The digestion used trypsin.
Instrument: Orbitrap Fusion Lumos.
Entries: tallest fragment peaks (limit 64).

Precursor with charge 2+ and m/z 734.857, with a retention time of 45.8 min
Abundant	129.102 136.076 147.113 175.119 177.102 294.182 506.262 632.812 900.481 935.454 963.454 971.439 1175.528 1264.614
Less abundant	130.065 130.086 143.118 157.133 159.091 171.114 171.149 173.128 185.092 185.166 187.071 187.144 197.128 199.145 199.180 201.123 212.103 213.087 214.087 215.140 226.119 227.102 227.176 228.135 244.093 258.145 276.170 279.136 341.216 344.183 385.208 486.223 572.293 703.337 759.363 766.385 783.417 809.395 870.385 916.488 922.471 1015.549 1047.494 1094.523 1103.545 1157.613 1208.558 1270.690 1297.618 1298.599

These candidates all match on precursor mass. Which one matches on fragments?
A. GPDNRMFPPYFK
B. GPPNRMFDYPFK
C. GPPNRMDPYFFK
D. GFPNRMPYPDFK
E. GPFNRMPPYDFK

D; GFPNRMPYPDFK.

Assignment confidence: 0.99
Fragment assignments:
129.102,y1-H2O
130.086,y1-NH3
136.076,imm(Y)
147.113,y1
177.102,a2
276.170,y2-H2O
294.182,y2
506.262,y4
572.293,b5
632.812,y10²⁺
703.337,b6
759.363,internal PNRMPY
766.385,y6
935.454,a8
963.454,b8
1175.528,b10
1264.614,y10